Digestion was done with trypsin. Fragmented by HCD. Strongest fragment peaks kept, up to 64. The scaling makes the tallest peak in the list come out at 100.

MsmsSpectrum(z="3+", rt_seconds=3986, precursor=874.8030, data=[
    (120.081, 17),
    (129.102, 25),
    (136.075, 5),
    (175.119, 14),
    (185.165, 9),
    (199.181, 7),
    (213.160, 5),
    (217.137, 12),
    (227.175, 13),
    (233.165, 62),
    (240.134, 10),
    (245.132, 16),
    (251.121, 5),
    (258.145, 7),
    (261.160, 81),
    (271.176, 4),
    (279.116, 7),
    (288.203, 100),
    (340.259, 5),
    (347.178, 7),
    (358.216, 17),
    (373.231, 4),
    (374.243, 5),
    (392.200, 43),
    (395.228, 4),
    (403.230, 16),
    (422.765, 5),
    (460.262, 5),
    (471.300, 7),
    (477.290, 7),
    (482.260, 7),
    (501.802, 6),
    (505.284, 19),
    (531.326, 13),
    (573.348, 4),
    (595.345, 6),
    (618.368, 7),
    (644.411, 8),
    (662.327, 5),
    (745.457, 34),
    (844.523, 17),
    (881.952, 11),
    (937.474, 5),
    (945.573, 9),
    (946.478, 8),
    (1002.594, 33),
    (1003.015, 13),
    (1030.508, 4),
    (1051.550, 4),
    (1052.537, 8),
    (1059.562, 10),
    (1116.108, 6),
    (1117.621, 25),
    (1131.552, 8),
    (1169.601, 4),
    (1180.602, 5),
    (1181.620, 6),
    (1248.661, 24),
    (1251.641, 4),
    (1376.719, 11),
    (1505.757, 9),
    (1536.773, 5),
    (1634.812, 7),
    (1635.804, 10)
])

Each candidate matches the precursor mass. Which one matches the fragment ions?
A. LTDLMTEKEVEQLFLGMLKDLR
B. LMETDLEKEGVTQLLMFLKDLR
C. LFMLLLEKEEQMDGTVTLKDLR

C, peptide LFMLLLEKEEQMDGTVTLKDLR.

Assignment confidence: 99%
What each peak is:
immonium F: 120.081
y1: 175.119
int LL-CO: 199.181
int ML-CO: 217.137
int LL: 227.175
a2: 233.165
int EK-H2O: 240.134
int ML: 245.132
int FM-CO: 251.121
int EK: 258.145
b2: 261.160
y2-NH3: 271.176
int FM: 279.116
y2: 288.203
int LLL: 340.259
int MLL: 358.216
y6(2+): 373.231
b3: 392.200
y3: 403.230
y7(2+): 422.765
int MLLL: 471.300
a4: 477.290
y9(2+): 501.802
b4: 505.284
y4: 531.326
b5: 618.368
y5: 644.411
y6: 745.457
y7: 844.523
y15(2+): 881.952
y16-H2O(2+): 937.474
y8: 945.573
y16(2+): 946.478
y9: 1002.594
y17(2+): 1003.015
y18(2+): 1059.562
y19(2+): 1116.108
y20(2+): 1181.620
y11: 1248.661
y12: 1376.719
y14: 1634.812
y14 13C: 1635.804